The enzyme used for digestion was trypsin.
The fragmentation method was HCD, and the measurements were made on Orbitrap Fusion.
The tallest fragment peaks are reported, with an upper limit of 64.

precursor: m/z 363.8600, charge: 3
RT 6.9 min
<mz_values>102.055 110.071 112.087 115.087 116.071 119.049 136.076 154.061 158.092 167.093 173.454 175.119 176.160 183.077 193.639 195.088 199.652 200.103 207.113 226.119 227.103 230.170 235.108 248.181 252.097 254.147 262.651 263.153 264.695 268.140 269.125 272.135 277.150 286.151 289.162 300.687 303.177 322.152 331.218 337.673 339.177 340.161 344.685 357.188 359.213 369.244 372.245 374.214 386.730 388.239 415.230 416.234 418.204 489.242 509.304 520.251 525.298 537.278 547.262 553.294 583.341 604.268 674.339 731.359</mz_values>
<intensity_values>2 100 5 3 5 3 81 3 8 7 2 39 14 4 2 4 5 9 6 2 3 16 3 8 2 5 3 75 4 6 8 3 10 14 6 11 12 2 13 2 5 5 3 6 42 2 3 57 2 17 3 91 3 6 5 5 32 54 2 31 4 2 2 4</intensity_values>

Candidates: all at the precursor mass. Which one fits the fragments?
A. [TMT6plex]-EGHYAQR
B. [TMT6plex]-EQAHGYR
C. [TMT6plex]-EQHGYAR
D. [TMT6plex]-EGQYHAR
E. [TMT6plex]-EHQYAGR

[TMT6plex]-EGHYAQR, candidate A.

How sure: confident
Peak assignments: 110.071 -> immonium H; 416.234 -> b2; 136.076 -> immonium Y; 374.214 -> y3; 537.278 -> y4; 359.213 -> b1; 175.119 -> y1; 525.298 -> a3; 553.294 -> b3; 388.239 -> a2; 230.170 -> whole tag; 286.151 -> y2-17; 331.218 -> a1; 303.177 -> y2; 277.150 -> b3(2+); 200.103 -> int. AQ; 158.092 -> y1-17; 167.093 -> int. GH-28; 357.188 -> y3-17; 207.113 -> int. YA-28; 112.087 -> immonium R-17; 520.251 -> y4-17; 195.088 -> int. GH; 731.359 -> y6; 235.108 -> int. YA; 102.055 -> immonium E; 337.673 -> y5(2+); 674.339 -> y5